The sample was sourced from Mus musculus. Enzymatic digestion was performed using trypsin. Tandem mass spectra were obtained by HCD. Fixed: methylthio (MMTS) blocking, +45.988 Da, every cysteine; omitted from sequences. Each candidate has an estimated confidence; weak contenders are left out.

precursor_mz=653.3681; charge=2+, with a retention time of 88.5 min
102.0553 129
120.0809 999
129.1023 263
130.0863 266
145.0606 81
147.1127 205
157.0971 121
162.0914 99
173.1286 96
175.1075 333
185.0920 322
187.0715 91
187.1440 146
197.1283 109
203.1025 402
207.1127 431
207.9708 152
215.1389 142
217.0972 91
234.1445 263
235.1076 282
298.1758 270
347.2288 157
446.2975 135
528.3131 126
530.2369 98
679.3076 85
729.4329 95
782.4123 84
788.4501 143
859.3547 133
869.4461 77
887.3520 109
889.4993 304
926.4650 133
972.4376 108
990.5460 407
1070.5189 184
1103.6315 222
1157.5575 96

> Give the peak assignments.
147.11 -> y1 | 234.14 -> y2 | 347.23 -> y3 | 446.30 -> y4 | 788.45 -> y7 | 889.50 -> y8 | 990.55 -> y9 | 1103.63 -> y10 | 203.10 -> b2 | 129.10 -> y1-H2O | 130.09 -> y1-NH3 | 185.09 -> b2-H2O | 298.18 -> b3-H2O | 175.11 -> a2 | 187.14 -> int. TL-CO | 197.13 -> int. TL-H2O | 215.14 -> int. TL

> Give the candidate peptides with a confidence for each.
TTLTTNDIVISK - 0.99

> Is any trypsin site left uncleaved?
Count: 0.

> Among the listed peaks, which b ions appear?
b2.

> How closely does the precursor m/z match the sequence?
The mass error is +2.2 ppm, as the calculated m/z is 653.3666.

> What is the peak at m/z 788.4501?
m/z 788.4501, ion y7, the last 7 residues (NDIVISK), charge 1+.